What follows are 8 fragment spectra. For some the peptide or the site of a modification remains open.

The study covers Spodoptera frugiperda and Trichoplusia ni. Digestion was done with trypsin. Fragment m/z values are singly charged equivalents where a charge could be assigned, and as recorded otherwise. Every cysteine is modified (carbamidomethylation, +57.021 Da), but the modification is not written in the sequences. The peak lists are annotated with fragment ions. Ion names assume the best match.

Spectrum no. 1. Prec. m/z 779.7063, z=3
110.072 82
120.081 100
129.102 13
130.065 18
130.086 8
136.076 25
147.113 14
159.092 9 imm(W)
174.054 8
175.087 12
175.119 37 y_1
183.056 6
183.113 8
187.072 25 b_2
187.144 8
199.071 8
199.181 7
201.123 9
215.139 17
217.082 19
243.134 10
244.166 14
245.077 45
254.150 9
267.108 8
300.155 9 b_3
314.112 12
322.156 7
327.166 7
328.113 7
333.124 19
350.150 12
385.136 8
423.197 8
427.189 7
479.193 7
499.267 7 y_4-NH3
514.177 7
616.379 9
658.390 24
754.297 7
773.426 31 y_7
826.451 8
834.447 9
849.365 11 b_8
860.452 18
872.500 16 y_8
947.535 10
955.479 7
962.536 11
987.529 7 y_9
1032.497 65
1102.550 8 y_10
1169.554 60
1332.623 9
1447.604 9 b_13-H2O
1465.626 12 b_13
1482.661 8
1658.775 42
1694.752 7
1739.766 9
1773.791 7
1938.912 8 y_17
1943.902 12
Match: EGIVTVPDVTWDDVGSLNQVR + a calcium ion in place of two protons (+37.947 Da) (site open)
Estimated confidence: low, 40%

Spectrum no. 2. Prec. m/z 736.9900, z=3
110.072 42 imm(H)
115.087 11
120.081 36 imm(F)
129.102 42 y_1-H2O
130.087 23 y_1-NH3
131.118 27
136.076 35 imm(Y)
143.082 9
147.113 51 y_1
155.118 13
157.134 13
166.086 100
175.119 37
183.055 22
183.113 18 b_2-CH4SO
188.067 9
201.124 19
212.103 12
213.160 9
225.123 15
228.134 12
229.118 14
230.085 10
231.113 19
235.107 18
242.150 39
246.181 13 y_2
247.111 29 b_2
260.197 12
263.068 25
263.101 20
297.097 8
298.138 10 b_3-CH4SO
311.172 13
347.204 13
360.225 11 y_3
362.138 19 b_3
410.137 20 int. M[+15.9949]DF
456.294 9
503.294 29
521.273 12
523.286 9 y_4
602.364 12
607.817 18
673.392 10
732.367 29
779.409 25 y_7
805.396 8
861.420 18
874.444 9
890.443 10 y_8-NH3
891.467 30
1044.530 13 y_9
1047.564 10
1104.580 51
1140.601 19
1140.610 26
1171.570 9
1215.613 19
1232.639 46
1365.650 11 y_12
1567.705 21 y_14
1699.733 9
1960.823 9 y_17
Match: VM[+15.9949]DFMSDSSFHQGAQYNVK as its M+2 isotope
Estimated confidence: very high, 98%

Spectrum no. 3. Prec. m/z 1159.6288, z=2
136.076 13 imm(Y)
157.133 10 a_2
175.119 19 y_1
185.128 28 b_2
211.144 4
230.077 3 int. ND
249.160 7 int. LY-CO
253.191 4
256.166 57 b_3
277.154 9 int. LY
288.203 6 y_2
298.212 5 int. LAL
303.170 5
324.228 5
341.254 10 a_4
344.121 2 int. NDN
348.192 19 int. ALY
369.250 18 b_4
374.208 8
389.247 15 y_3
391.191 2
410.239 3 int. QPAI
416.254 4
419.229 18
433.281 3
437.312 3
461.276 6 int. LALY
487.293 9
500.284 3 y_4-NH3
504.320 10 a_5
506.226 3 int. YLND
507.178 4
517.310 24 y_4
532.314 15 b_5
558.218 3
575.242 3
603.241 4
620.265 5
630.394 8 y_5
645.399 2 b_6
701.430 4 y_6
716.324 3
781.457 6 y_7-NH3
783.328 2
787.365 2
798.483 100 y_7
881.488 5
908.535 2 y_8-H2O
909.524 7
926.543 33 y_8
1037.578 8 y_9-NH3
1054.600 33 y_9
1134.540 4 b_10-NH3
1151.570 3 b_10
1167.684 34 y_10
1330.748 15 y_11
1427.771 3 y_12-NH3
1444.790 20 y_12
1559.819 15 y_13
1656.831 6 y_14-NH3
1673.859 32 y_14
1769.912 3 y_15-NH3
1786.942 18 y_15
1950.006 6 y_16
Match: ALALYLNDNYLQQPAIQTIR
Estimated confidence: very high, 99%

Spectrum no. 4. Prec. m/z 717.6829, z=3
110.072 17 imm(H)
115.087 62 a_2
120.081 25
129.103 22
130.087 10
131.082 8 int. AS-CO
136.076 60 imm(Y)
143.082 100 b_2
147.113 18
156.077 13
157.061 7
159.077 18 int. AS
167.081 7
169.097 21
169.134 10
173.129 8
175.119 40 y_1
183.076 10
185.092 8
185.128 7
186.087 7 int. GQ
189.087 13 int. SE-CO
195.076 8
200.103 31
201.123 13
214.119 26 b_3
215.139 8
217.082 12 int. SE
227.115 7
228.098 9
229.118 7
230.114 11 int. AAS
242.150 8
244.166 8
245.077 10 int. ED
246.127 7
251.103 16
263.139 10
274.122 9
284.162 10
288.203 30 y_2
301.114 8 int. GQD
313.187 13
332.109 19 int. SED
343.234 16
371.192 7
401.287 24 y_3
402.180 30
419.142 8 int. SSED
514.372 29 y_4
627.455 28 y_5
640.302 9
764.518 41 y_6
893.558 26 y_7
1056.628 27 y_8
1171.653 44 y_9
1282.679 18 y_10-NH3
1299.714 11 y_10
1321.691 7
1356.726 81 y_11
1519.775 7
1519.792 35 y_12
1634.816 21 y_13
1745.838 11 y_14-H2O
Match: AAASSEDYGQDYEHLLILR
Estimated confidence: very high, 99%

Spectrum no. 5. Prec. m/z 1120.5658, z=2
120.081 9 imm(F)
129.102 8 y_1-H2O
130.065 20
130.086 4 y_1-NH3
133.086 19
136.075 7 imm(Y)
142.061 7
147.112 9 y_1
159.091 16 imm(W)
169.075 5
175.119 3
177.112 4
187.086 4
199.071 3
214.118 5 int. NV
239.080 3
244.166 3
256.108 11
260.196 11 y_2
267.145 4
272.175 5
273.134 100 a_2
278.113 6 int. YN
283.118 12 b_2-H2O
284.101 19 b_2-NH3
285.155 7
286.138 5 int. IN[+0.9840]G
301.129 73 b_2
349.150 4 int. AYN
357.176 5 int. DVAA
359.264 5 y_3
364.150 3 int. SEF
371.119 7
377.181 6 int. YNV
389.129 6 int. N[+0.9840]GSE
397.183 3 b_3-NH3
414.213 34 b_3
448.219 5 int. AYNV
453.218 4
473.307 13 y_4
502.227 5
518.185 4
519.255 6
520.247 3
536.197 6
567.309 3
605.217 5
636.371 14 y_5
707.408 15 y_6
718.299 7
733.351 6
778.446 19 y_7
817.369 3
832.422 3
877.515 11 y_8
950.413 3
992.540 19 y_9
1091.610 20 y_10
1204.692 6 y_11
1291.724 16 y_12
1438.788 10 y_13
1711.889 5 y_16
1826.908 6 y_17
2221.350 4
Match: NWIN[+0.9840]GSEFSIVDVAAYNVIK
Estimated confidence: high, 90%

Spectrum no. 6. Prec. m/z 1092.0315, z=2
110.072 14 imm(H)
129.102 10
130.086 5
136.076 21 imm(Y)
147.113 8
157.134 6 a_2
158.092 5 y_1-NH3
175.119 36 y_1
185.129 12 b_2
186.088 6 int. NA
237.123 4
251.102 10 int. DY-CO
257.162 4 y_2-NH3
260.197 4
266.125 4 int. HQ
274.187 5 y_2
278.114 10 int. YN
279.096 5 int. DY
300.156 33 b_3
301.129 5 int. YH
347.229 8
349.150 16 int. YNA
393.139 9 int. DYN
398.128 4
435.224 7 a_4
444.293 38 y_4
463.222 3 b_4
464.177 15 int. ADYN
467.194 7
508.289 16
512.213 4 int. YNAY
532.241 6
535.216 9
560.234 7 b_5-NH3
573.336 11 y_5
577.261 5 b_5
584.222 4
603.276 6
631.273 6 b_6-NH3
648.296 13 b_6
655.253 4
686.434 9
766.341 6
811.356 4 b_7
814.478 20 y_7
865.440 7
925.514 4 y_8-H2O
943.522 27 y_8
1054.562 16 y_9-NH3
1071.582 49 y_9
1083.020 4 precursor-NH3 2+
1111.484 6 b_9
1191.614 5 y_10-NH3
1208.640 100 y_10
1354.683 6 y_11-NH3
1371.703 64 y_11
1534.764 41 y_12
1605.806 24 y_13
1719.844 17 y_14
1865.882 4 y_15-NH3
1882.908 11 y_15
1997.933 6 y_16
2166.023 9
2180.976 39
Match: LADYNAYYHQEQLEGLVR as its M+1 isotope
Estimated confidence: very high, 99%

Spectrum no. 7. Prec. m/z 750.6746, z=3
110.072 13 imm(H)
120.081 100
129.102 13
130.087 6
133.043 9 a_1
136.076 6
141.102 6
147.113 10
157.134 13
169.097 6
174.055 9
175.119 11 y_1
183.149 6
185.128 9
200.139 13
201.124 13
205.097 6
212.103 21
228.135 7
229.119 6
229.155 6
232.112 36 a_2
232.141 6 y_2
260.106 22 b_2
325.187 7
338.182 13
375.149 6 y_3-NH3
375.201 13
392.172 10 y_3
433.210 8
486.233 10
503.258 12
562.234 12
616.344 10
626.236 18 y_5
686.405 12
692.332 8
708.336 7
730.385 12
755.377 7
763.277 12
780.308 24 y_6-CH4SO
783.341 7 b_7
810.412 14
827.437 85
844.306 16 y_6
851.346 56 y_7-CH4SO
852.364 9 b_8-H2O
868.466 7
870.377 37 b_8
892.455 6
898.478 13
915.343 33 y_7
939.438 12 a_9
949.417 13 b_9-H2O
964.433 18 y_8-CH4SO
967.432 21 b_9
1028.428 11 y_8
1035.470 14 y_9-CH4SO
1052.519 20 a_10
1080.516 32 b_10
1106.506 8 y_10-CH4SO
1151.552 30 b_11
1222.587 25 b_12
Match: CVISAHDSPLAALAW[+31.9898]SM[+15.9949]CGR
Estimated confidence: high, 90%

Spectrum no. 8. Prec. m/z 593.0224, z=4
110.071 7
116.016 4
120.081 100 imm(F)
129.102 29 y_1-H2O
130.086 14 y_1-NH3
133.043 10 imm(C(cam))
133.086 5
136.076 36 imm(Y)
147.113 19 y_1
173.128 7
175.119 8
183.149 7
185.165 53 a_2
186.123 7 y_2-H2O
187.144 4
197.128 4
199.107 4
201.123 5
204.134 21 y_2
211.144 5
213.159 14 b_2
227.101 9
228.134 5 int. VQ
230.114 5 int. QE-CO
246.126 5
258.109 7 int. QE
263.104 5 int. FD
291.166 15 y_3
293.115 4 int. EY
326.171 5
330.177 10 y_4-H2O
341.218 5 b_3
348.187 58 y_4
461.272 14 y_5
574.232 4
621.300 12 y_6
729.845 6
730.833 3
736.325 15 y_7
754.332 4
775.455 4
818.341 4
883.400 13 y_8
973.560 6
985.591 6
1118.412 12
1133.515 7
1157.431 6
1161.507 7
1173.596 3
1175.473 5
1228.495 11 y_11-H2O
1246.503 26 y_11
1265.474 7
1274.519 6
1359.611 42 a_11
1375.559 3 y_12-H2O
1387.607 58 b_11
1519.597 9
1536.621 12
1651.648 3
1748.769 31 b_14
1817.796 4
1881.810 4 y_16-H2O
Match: LVQEYETLFPEVFDCLGSGK and a calcium ion in place of two protons (+37.947 Da), position not fixed by the fragments
Estimated confidence: high, 90%